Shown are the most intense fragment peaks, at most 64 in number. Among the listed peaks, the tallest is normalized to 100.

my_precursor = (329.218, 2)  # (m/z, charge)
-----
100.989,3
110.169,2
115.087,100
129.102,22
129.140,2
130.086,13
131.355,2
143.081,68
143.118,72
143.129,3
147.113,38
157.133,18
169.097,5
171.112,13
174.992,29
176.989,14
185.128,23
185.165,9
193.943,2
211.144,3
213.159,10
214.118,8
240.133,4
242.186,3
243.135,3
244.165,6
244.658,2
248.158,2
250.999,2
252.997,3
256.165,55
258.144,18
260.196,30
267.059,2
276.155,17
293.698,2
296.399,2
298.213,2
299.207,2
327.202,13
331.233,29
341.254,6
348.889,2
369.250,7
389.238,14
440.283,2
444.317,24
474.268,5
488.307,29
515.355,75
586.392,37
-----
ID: AAALALK
Conf.: 0.99
PTMs: none | Intensity explained: 66% | Bonds covered: 6 of 6 | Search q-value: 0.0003 | Measured neutral mass: 656.421 Da | Residues whose order the peaks leave open: none
Annotated peaks: 115.087 a2 | 515.355 y5 | 143.081 b2 | 256.165 int(AAL) | 147.113 y1 | 586.392 y6 | 260.196 y2 | 331.233 y3 | 444.317 y4 | 185.128 int(AL) | 129.102 y1-H2O | 157.133 int(AL-CO) | 130.086 y1-NH3 | 327.202 b4 | 214.118 b3 | 369.250 int(ALAL) | 242.186 y2-H2O | 298.213 int(LAL) | 299.207 a4 | 293.698 y6++

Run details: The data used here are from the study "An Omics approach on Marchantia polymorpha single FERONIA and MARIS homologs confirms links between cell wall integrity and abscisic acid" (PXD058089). The sample derives from Marchantia polymorpha. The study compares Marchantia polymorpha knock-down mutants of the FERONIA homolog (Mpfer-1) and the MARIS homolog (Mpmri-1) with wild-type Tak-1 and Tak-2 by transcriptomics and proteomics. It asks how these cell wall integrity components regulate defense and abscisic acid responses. Experimental condition: run type: fraction series; material: thallus with rhizoids; pooled conditions: Tak-1, Tak-2, Mpfer-1, Mpmri-1; extract: strong cation exchange fractionation; fraction: SCX fraction 6. Digestion: trypsin. The peptide ions were fragmented by HCD; the mass spectrometer was Q Exactive Plus.